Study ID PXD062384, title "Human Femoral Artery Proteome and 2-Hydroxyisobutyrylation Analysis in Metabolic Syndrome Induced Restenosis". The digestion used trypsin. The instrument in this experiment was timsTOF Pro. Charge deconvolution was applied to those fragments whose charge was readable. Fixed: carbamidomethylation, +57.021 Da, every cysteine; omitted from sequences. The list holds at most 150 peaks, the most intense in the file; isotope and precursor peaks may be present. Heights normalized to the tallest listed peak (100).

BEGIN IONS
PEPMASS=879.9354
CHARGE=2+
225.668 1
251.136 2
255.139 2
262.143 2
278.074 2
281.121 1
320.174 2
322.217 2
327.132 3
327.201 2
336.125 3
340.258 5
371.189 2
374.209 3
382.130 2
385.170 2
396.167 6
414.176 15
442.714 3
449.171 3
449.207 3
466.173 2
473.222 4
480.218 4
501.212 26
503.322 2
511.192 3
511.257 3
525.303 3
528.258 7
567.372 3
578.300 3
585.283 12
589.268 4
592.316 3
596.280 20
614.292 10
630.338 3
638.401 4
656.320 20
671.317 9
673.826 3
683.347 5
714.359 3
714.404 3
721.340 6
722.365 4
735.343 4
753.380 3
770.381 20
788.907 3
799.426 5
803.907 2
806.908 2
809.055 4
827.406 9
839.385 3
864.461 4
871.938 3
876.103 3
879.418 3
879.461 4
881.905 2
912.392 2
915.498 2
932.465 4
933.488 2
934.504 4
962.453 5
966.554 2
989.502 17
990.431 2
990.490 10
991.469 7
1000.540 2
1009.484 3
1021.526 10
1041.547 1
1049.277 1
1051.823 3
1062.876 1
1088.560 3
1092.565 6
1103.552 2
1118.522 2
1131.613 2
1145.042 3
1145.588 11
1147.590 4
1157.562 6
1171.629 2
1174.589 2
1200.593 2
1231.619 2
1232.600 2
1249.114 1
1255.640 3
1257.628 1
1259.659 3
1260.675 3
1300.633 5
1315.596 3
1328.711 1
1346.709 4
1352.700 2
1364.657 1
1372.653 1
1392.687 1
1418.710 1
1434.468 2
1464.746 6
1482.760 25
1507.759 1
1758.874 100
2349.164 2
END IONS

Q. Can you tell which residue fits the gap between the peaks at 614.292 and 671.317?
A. Measured gap 57.025 versus residue mass 57.021: a match to glycine (G).

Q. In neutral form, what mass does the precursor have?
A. 1757.856 Da [(m/z − 1.00728) × 2].

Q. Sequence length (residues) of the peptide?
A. The peptide is 16 residues long.

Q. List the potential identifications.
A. FEHSLGVGYLAGCLVH - almost certain, 99%

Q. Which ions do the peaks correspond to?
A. 528.258 -> y4; 585.283 -> y5; 656.320 -> y6; 932.465 -> y8; 989.502 -> y9; 1088.560 -> y10; 1145.588 -> y11; 1482.760 -> y14; 414.176 -> b3; 501.212 -> b4; 614.292 -> b5; 671.317 -> b6; 770.381 -> b7; 827.406 -> b8; 1103.552 -> b10; 1174.589 -> b11; 1231.619 -> b12; 1464.746 -> y14-H2O; 396.167 -> b3-H2O; 596.280 -> b5-H2O; 1758.874 -> prec; 327.201 -> LGVG internal

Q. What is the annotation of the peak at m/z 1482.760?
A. The m/z 1482.760 peak is y14, meaning the last 14 residues (HSLGVGYLAGCLVH), charge 1+.

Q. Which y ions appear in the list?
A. y4, y5, y6, y8, y9, y10, y11 and y14.

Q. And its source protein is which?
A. Deoxynucleoside triphosphate triphosphohydrolase SAMHD1 (SAMHD1, Q9Y3Z3), residues 165 to 180.

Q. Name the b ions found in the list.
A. b3, b4, b5, b6, b7, b8, b10, b11 and b12.